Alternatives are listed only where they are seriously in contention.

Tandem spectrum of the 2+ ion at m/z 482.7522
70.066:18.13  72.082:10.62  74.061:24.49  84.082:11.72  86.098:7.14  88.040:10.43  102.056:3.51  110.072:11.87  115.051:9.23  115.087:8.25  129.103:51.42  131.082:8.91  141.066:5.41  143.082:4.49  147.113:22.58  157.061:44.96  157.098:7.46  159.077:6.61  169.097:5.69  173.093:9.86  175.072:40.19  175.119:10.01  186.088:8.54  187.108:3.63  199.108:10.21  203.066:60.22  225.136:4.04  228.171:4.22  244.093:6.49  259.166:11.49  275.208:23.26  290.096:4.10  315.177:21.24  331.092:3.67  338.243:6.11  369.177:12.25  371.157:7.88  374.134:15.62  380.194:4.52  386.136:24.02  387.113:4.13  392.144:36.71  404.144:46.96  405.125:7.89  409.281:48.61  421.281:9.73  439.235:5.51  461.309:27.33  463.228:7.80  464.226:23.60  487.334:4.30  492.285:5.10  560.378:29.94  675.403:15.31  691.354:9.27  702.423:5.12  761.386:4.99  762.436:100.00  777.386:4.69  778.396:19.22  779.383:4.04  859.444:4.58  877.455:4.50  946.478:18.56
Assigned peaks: 147.113 [y1 +K], 275.208 [y2 +K], 461.309 [y4 +SV], 560.378 [y5 +V], 675.403 [y6 +D], 762.436 [y7 +S], 877.455 [y8 +D], 439.235 [y8^2], 203.066 [b2 +SD], 290.096 [b3 +S], 405.125 [b4 +D], 129.103 [y1-18], 387.113 [b4-18], 175.072 [a2], 72.082 [imm(V)], 84.082 [imm(K-17)], 88.040 [imm(D)]
Best match: SDSDVSVKK (confident)
Mods: none
Precursor error: +2.6 ppm
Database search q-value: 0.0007
From protein: Hepatoma-derived growth factor-related protein 2 (HDGFL2, Q7Z4V5)
Residues: 264-272
Taxon: Homo sapiens
Observed mass: 963.490 Da
Residues the ladder does not order: S6-V7

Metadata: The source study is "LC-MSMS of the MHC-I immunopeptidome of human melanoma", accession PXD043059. In terms of species, the sample is from Homo sapiens. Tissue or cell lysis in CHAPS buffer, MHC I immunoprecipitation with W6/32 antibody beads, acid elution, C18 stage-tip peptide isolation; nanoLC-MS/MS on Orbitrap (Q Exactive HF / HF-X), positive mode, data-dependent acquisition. Conditions of this sample: extract: MHC class I immunoprecipitated peptides. The peptides were analyzed without enzymatic digestion.